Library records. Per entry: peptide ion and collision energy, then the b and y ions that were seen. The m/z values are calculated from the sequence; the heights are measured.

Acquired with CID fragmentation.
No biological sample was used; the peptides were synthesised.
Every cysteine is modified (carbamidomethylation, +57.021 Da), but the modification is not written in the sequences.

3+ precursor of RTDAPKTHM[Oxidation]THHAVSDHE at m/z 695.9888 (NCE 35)
285.119 : 17 <y2>
373.183 : 22 <b3>
444.220 : 4 <b4>
454.241 : 7 <b8++>
487.178 : 9 <y4>
527.759 : 7 <b9++>
578.282 : 4 <b10++>
586.247 : 7 <y5>
590.246 : 7 <y10++>
646.812 : 70 <b11++>
657.284 : 15 <y6>
658.775 : 9 <y11++>
669.368 : 100 <b6>
709.299 : 4 <y12++>
715.341 : 11 <b12++>
750.860 : 9 <b13++>
794.343 : 17 <y7>
800.394 : 30 <b14++>
821.873 : 2 <y14++>
843.910 : 7 <b15++>
857.392 : 22 <y15++>
901.424 : 76 <b16++>
907.474 : 4 <b8>
931.402 : 4 <y8>
965.429 : 4 <y17++>
1032.449 : 4 <y9>

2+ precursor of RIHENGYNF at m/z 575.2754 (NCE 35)
166.086 : 2 <y1>
270.192 : 2 <b2>
280.129 : 5 <y2>
354.183 : 2 <b6++>
407.251 : 5 <b3>
435.714 : 6 <b7++>
443.193 : 3 <y3>
492.736 : 100 <b8++>
497.225 : 2 <y8++>
500.214 : 6 <y4>
536.294 : 7 <b4>
614.257 : 2 <y5>
650.337 : 3 <b5>
707.358 : 2 <b6>
743.299 : 2 <y6>
870.422 : 13 <b7>
880.358 : 2 <y7>
984.465 : 2 <b8>

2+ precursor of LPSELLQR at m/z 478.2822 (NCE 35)
175.119 : 2 <y1>
211.144 : 7 <b2>
303.178 : 4 <y2>
373.214 : 2 <y6++>
416.262 : 10 <y3>
421.740 : 100 <y7++>
427.219 : 4 <b4>
529.346 : 11 <y4>
540.303 : 3 <b5>
653.387 : 2 <b6>
658.388 : 6 <y5>
745.420 : 31 <y6>
781.445 : 2 <b7>
842.473 : 8 <y7>

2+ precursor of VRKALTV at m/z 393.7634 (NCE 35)
118.086 : 3 <y1>
219.134 : 27 <y2>
228.158 : 2 <b4++>
256.177 : 5 <b2>
284.700 : 4 <b5++>
335.224 : 44 <b6++>
344.229 : 92 <y6++>
384.272 : 100 <b3>
455.309 : 8 <b4>
531.350 : 5 <y5>
568.393 : 52 <b5>
669.441 : 11 <b6>
687.451 : 10 <y6>

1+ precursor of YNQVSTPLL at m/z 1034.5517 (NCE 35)
342.239 : 11 <y3>
406.172 : 15 <b3>
443.286 : 20 <y4>
505.241 : 32 <b4>
530.318 : 8 <y5>
592.273 : 2 <b5>
629.387 : 9 <y6>
693.320 : 100 <b6>
757.445 : 9 <y7>
790.373 : 5 <b7>
871.488 : 1 <y8>
903.457 : 45 <b8>

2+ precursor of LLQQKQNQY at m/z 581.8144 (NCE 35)
182.081 : 6 <y1>
227.175 : 13 <b2>
310.140 : 9 <y2>
355.234 : 18 <b3>
370.227 : 2 <b6++>
404.701 : 1 <y6++>
424.183 : 11 <y3>
427.248 : 7 <b7++>
468.730 : 100 <y7++>
483.293 : 31 <b4>
491.277 : 96 <b8++>
525.272 : 14 <y8++>
552.241 : 9 <y4>
611.388 : 10 <b5>
680.336 : 22 <y5>
739.446 : 20 <b6>
808.395 : 26 <y6>
853.489 : 21 <b7>
936.453 : 26 <y7>
981.548 : 4 <b8>

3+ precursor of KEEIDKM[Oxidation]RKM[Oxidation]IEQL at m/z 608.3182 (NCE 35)
260.160 : 1 <y2>
467.263 : 1 <y7++>
500.271 : 2 <b4>
502.287 : 1 <y4>
523.769 : 1 <b8++>
540.781 : 17 <y8++>
587.816 : 100 <b9++>
615.298 : 5 <b5>
662.342 : 2 <y10++>
717.876 : 5 <b11++>
718.884 : 5 <y11++>
743.393 : 1 <b6>
782.397 : 12 <b12++>
783.405 : 16 <y12++>
846.426 : 9 <b13++>
847.926 : 37 <y13++>

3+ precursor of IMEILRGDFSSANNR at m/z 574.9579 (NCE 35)
245.132 : 9 <b2>
324.657 : 2 <y6++>
374.174 : 5 <b3>
378.725 : 2 <b6++>
398.191 : 2 <y7++>
403.205 : 6 <y3>
464.750 : 3 <b8++>
474.242 : 7 <y4>
484.215 : 2 <y9++>
487.258 : 4 <b4>
538.284 : 5 <b9++>
561.274 : 13 <y5>
562.266 : 6 <y10++>
600.343 : 1 <b5>
618.808 : 12 <y11++>
625.316 : 2 <b11++>
648.306 : 9 <y6>
660.834 : 2 <b12++>
675.350 : 14 <y12++>
717.856 : 1 <b13++>
739.871 : 100 <y13++>
756.444 : 6 <b6>
795.374 : 3 <y7>
805.391 : 25 <y14++>
928.492 : 3 <b8>
967.423 : 2 <y9>
1075.560 : 2 <b9>